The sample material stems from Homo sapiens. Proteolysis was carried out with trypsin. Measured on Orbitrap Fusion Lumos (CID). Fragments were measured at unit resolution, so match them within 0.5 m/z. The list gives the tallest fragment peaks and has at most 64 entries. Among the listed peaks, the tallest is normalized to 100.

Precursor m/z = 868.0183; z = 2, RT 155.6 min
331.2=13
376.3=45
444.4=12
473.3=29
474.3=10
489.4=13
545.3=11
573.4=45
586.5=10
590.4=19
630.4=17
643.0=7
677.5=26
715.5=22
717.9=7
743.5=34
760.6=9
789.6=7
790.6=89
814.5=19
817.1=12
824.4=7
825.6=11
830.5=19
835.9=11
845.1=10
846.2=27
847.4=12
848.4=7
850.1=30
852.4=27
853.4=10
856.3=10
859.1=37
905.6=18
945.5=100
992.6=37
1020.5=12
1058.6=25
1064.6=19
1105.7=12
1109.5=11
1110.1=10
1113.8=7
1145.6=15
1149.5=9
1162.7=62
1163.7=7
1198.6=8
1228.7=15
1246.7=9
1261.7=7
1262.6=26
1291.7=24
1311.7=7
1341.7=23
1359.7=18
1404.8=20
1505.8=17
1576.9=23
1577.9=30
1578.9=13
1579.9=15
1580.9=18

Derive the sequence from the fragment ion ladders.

For precursor m/z 868.0183 and charge 2+: neutral mass 1734.022 Da.

Stepping through the y ions from the C-terminus, beginning from water plus a proton (19.018):
y1 376.3: +357.3 = K(+229.16)
y2 489.4: +113.1 = L/I
y3 590.4: +101.0 = T
y4 677.5: +87.1 = S
y5 790.6: +113.1 = L/I
y6 905.6: +115.0 = D
y7 992.6: +87.0 = S
y8 1105.7: +113.1 = L/I
y9 1162.7: +57.0 = G
y10 1291.7: +129.0 = E
y11 1404.8: +113.1 = L/I
Spacing between the final y ion and MH+: 330.2 = T with the terminal +229.16

b series, reading in from the N-terminus, initial value a proton (1.007):
b1 331.2: +330.2 = T with the terminal +229.16
b2 444.4: +113.2 = L/I
b3 573.4: +129.0 = E
b4 630.4: +57.0 = G
b5 743.5: +113.1 = L/I
b6 830.5: +87.0 = S
b7 945.5: +115.0 = D
b8 1058.6: +113.1 = L/I
b9 1145.6: +87.0 = S
b10 1246.7: +101.1 = T
b11 1359.7: +113.0 = L/I
MH+ - H2O - last b ion: 357.3 = K(+229.16)

The peptide assignment is (+229.16)-TLEGLSDLSTIK(+229.16), for which the calculated mass is 1734.018 Da. Telling L from I takes more than these masses.

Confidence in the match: high, 99%
What each peak is: 945.5 = b7 | 790.6 = y5 | 1162.7 = y9 | 573.4 = b3 | 376.3 = y1 | 859.1 = precursor-H2O++ | 992.6 = y7 | 743.5 = b5 | 677.5 = y4 | 1058.6 = b8 | 1291.7 = y10 | 1341.7 = b11-H2O | 715.5 = a5 | 1404.8 = y11 | 830.5 = b6 | 590.4 = y3 | 905.6 = y6 | 1359.7 = b11 | 630.4 = b4 | 1145.6 = b9 | 1228.7 = b10-H2O | 489.4 = y2 | 331.2 = b1 | 444.4 = b2 | 1105.7 = y8 | 545.3 = a3 | 1246.7 = b10 | 1163.7 = y9 iso1